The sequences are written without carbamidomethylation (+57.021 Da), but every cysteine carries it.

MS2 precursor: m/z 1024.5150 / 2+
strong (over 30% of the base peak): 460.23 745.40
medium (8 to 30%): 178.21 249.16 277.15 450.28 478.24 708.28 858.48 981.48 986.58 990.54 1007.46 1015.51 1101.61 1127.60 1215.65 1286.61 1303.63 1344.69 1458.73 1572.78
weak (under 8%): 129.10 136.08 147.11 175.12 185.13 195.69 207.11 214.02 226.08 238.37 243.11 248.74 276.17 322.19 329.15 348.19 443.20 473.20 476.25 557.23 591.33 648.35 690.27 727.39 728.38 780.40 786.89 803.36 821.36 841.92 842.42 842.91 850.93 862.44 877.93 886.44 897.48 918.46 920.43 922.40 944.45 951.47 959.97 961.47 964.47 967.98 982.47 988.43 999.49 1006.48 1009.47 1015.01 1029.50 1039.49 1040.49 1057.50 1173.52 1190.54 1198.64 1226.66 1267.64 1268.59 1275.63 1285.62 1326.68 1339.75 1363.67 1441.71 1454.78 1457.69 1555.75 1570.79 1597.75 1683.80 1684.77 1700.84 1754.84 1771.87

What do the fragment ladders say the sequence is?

The 2+ precursor ion, m/z 1024.5150, has neutral mass 2047.015 Da.

y ions in order from the C-terminus, measured from water plus a proton (19.018):
y1 175.12: +156.10 = R
y2 276.17: +101.05 = T
y? 478.24: +202.07 = possibly A + M, or D + S (order not shown)
y? 591.33: +113.09 = L/I
y? 648.35: +57.02 = G
y? 745.40: +97.05 = P
y? 858.48: +113.08 = L/I
y? 986.58: +128.10 = K
y? 1101.61: +115.03 = D
y? 1215.65: +114.04 = N
y? 1344.69: +129.04 = E
y? 1458.73: +114.04 = N
y? 1572.78: +114.05 = N
y? 1700.84: +128.06 = Q
y? 1771.87: +71.03 = A
From the final y ion to the full peptide (MH+): 276.15 = possibly L/I + Y (order not shown)

b-ion ladder, read starting at the N-terminus, from a single proton (1.007):
b2 277.15: +276.14 = possibly L/I + Y (order not shown)
b3 348.19: +71.04 = A
b4 476.25: +128.06 = Q
b? 1190.54: +714.29 = unidentified residues
b? 1303.63: +113.09 = L/I
b? 1457.69: +154.06 = possibly G + P (order not shown)
b? 1570.79: +113.10 = L/I
Remaining mass between the last b ion and MH+ - H2O: 459.22 = unidentified residues

What the steps support is [276.14 Da]AQNNENDKLPGL[202.07 Da]TR; they leave the rest open. Leu and Ile weigh the same, so both are written L.

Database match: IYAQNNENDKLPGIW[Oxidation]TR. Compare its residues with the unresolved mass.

276.14 Da is IY, whose residues add up to 276.147.
202.07 Da is W[Oxidation], whose residues add up to 202.074.
Its calculated mass is 2047.012 Da, and the precursor gives 2047.015.

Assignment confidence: 0.99
Fragment annotation: {"175.12": "y1", "276.17": "y2", "478.24": "y3", "591.33": "y4", "648.35": "y5", "745.40": "y6", "858.48": "y7", "986.58": "y8", "1101.61": "y9", "1215.65": "y10", "1344.69": "y11", "1458.73": "y12", "1572.78": "y13", "786.89": "y13²⁺", "1700.84": "y14", "850.93": "y14²⁺", "1771.87": "y15", "886.44": "y15²⁺", "967.98": "y16²⁺", "277.15": "b2", "348.19": "b3", "476.25": "b4", "1190.54": "b10", "1303.63": "b11", "1457.69": "b13", "1570.79": "b14", "460.23": "y3-H2O", "727.39": "y6-H2O", "728.38": "y6-NH3", "1326.68": "y11-H2O", "1441.71": "y12-NH3", "1555.75": "y13-NH3", "1683.80": "y14-NH3", "841.92": "y14-H2O²⁺", "1173.52": "b10-NH3", "1285.62": "b11-H2O", "1286.61": "b11-NH3", "1754.84": "b15-H2O", "877.93": "b15-H2O²⁺", "249.16": "a2", "1275.63": "a11", "1015.51": "precursor-H2O²⁺", "243.11": "internal-QN", "136.08": "immonium Y", "842.42": "y14-H2O²⁺ 13C", "842.91": "y14-H2O²⁺ 13C2", "1684.77": "y14-NH3 13C"}